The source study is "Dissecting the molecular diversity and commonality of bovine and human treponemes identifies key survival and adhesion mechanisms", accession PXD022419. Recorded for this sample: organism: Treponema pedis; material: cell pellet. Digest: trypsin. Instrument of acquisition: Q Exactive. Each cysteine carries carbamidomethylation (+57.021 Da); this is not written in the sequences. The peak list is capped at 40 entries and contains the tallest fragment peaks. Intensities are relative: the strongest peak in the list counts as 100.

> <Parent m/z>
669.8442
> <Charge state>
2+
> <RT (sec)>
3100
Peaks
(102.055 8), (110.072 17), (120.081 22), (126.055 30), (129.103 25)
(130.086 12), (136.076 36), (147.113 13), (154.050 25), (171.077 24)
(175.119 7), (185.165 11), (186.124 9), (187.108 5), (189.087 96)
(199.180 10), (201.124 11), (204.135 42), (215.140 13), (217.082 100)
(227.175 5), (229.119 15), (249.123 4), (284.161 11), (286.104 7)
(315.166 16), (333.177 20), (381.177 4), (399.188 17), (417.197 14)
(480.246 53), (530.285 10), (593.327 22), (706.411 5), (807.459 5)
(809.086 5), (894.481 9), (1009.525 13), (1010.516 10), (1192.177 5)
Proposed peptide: SELDSTLIFEGK
Match probability: 0.99
Elemental formula: C59H95N13O22
Error: +1.8 ppm
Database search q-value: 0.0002
Measured neutral mass: 1337.674 Da
Annotation: 147.11 (y1), 204.14 (y2), 333.18 (y3), 480.25 (y4), 593.33 (y5), 706.41 (y6), 807.46 (y7), 894.48 (y8), 1009.53 (y9), 217.08 (b2), 129.10 (y1-H2O), 130.09 (y1-NH3), 186.12 (y2-H2O), 187.11 (y2-NH3), 315.17 (y3-H2O), 189.09 (a2), 199.18 (internal-LI-CO), 201.12 (internal-LD-CO), 215.14 (internal-TL), 227.18 (internal-LI), 229.12 (internal-LD), 417.20 (internal-LDST), 102.06 (immonium E), 120.08 (immonium F)